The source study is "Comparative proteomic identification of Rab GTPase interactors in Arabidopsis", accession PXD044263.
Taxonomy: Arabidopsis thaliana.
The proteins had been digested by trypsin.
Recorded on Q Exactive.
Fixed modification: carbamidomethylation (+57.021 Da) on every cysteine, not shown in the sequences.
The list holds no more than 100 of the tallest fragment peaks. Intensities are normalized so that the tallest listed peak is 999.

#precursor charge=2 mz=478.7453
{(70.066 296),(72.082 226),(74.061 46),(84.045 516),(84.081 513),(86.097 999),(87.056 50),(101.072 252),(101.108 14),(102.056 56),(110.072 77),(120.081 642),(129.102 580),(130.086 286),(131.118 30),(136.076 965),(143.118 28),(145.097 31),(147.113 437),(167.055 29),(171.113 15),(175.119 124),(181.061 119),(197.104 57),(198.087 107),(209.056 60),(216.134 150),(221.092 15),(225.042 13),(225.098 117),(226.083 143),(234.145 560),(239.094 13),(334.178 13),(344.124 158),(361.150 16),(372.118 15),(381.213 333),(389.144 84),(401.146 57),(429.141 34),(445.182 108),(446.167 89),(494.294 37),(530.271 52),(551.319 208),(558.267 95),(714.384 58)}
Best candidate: QNYGLFSK
Posterior probability: 0.99
Could also be: none found
Modified residues: none
Error: -0.3 ppm
Bond coverage: 6 of 7
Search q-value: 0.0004
Measured neutral mass: 955.476 Da
Identified fragments:
147.113 y1+
234.145 y2+
381.213 y3+
494.294 y4+
551.319 y5+
714.384 y6+
129.102 y1-H2O+
130.086 y1-NH3+
216.134 y2-H2O+
225.098 b2-H2O+
226.083 b2-NH3+
389.144 b3-NH3+
445.182 b4-H2O+
446.167 b4-NH3+
558.267 b5-H2O+
101.072 a1+
143.118 GL-CO internal
171.113 GL internal
221.092 YG internal
334.178 YGL internal
84.045 immonium Q-NH3
84.081 immonium K-NH3
86.097 immonium L/I
87.056 immonium N
101.108 immonium K
120.081 immonium F
136.076 immonium Y